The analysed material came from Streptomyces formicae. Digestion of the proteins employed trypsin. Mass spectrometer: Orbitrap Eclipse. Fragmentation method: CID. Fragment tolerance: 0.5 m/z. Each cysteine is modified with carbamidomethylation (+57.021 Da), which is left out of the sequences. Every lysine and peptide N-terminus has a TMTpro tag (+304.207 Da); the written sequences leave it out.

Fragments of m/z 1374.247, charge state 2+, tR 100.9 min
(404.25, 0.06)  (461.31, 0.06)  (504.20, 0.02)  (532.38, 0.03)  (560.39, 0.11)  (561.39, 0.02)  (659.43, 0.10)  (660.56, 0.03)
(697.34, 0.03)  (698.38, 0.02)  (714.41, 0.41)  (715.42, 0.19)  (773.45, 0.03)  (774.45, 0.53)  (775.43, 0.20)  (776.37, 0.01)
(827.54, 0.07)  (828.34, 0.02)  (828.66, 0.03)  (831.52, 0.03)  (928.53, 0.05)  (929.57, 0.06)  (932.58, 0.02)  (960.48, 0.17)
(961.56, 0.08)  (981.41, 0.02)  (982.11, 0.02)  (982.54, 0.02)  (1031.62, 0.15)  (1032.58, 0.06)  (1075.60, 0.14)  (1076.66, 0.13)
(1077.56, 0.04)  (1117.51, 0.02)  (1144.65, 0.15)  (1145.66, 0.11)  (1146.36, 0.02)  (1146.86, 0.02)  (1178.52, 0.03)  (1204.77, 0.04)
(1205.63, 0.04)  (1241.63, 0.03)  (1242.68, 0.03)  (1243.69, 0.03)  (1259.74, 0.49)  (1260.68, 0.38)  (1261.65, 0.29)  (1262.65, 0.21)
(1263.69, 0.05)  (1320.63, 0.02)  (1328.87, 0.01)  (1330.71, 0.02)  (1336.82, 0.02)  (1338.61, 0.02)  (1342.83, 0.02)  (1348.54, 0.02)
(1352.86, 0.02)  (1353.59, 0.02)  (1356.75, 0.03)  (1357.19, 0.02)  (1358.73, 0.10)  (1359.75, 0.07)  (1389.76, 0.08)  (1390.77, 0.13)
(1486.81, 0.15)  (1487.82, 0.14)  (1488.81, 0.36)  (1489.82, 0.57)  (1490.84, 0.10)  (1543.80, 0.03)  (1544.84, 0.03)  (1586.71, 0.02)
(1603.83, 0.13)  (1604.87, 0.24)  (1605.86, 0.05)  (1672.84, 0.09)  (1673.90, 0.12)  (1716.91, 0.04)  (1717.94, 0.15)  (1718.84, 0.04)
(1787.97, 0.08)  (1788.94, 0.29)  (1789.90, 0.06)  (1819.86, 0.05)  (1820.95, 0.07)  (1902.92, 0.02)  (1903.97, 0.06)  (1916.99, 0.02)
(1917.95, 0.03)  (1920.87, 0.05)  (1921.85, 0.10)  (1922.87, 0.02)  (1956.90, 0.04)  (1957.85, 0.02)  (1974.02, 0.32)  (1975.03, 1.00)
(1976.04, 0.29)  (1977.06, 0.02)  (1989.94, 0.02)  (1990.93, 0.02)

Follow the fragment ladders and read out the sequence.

Precursor m/z 1374.247 at 2+ works out to 2746.479 Da neutral mass.

y series, read from the C-terminus, beginning at water plus a proton (19.018):
y 504.20: +485.18 = residues left unassigned
y 714.41: +210.21 = possibly L/I + P (order not shown)
y 827.54: +113.13 = L/I
y 928.53: +100.99 = T
y 1075.60: +147.07 = F
y 1204.77: +129.17 = E
y 1261.65: +56.88 = G
y 1389.76: +128.11 = Q
y 1488.81: +99.05 = V
y 1603.83: +115.02 = D
y 1716.91: +113.08 = L/I
y 1787.97: +71.06 = A
y 1974.02: +186.05 = possibly W, or A + D, or E + G, or S + V (order not shown)
End of the y ladder to MH+: 773.47 = residues left unassigned

b ladder as read from the N-terminus, with a proton (1.007) as the base:
b1 404.25: +403.24 = V with the terminal +304.21
b2 461.31: +57.06 = G
b3 560.39: +99.08 = V
b4 659.43: +99.04 = V
b5 774.45: +115.02 = D
b6 831.52: +57.07 = G
b7 960.48: +128.96 = E
b8 1031.62: +71.14 = A
b9 1144.65: +113.03 = L/I
b10 1259.74: +115.09 = D
b11 1358.73: +98.99 = V
b12 1486.81: +128.08 = Q
b13 1543.80: +56.99 = G
b14 1672.84: +129.04 = E
b15 1819.86: +147.02 = F
b16 1920.87: +101.01 = T

Partial sequence: VGVVDGEALDVQGEFTL[210.21 Da][485.18 Da]. L stands for leucine or isoleucine, which have the same mass.

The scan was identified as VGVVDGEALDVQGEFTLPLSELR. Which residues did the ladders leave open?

Gap 210.21 -> PL (210.137)
Gap 485.18 -> SELR (485.260)
Calculated mass 2746.471 Da; observed 2746.479 Da.

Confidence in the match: 99%
What each peak is:
y4: 504.20
y6: 714.41
y7: 827.54
y8: 928.53
y9: 1075.60
y10: 1204.77
y11: 1261.65
y12: 1389.76
y13: 1488.81
y14: 1603.83
y15: 1716.91
y16: 1787.97
y18: 1974.02
b1: 404.25
b2: 461.31
b3: 560.39
b4: 659.43
b5: 774.45
b6: 831.52
b7: 960.48
b8: 1031.62
b9: 1144.65
b10: 1259.74
b11: 1358.73
b12: 1486.81
b13: 1543.80
b14: 1672.84
b15: 1819.86
b16: 1920.87
y6-NH3: 697.34
y18-NH3: 1956.90
b10-H2O: 1241.63
b10-NH3: 1242.68
b16-H2O: 1902.92
b16-NH3: 1903.97
a3: 532.38
a11: 1330.71
b3 isotope: 561.39
b4 isotope: 660.56
y6 isotope: 715.42
b5 isotope: 775.43
b7 isotope: 961.56
b8 isotope: 1032.58
b9 isotope: 1145.66
y10 isotope: 1205.63
b10 isotope: 1260.68
y11 isotope: 1262.65
b11 isotope: 1359.75
b12 isotope: 1487.82
b14 isotope: 1673.90
y18-NH3 isotope: 1957.85